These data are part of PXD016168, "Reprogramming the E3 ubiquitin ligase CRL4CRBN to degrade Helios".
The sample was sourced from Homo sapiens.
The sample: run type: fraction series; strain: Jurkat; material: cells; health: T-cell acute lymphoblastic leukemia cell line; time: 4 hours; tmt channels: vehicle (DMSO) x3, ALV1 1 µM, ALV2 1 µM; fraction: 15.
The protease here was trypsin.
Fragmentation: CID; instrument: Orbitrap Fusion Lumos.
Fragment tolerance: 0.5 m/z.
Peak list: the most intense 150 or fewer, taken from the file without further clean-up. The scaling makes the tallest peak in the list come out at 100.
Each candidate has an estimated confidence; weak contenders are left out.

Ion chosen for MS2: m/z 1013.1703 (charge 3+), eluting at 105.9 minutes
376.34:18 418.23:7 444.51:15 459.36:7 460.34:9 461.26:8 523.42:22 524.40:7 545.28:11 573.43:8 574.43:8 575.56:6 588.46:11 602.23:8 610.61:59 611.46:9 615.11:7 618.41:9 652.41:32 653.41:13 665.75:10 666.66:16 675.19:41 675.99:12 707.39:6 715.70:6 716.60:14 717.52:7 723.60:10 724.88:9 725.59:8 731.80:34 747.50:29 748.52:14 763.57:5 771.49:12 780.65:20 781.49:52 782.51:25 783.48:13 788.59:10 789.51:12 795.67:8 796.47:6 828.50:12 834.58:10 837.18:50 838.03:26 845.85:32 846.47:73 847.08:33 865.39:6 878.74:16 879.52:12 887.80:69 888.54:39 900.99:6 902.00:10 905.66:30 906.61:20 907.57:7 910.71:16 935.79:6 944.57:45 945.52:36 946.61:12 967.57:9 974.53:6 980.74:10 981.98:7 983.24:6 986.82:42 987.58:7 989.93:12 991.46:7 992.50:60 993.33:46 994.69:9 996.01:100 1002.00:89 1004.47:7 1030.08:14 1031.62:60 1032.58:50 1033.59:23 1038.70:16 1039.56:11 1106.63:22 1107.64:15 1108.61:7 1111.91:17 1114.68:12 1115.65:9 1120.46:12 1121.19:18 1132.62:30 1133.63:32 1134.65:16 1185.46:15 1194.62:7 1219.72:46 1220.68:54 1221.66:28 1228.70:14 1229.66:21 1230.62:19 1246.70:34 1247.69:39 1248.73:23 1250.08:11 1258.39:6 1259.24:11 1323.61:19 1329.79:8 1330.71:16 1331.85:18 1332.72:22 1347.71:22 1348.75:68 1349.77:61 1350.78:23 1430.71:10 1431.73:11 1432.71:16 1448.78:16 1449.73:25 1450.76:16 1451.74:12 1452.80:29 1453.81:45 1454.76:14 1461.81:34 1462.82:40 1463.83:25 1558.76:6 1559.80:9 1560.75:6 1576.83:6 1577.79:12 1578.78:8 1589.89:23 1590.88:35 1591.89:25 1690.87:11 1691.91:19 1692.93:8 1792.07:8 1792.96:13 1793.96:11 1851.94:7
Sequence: (tmt)-TSSLESASNIELQTTNTSYEEM(ox)K(tmt) [99%]
Mods: a TMT 6/10/11-plex tag on the N-terminus, oxidation on M22 and a TMT 6/10/11-plex tag on K23 | Calculated monoisotopic mass: 3036.4851 Da | Precursor error: +1.3 ppm | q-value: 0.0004 | Precursor neutral mass: 3036.489 Da | Order not fixed by the main ion series: T1-S2, S3-L4
Identified fragments: y1 = 376.34, y2 = 523.42, y3 = 652.41, y4 = 781.49, y5 = 944.57, y6 = 1031.62, y7 = 1132.62, y8 = 1246.70, y9 = 1347.71, y10 = 1448.78, y10++ = 724.88, y11 = 1576.83, b2 = 418.23, b4 = 618.41, b5 = 747.50, b6 = 834.58, b7 = 905.66, b8 = 992.50, b9 = 1106.63, b10 = 1219.72, b11 = 1348.75, b11++ = 675.19, b12 = 1461.81, b12++ = 731.80, b13 = 1589.89, b13++ = 795.67, b14 = 1690.87, b15 = 1792.07, b22++ = 1331.85, y4-H2O = 763.57, y8-H2O = 1228.70, y8-NH3 = 1229.66, y9-H2O = 1329.79, y10-H2O = 1430.71, y10-NH3 = 1431.73, y11-H2O = 1558.76, y11-NH3 = 1559.80, y13-H2O++ = 900.99, b8-H2O = 974.53, b15-H2O++ = 887.80, b18-H2O++ = 1038.70, y12++ or b14++ = 845.85, y9-NH3 or b11-H2O = 1330.71, y2 iso1 = 524.40, y3 iso1 = 653.41, b5 iso1 = 748.52, y4 iso1 = 782.51, b7 iso1 = 906.61, b8 iso1 = 993.33, y6 iso1 = 1032.58, b9 iso1 = 1107.64, y8-NH3 iso1 = 1230.62, b11 iso1 = 1349.77, y11-NH3 iso1 = 1560.75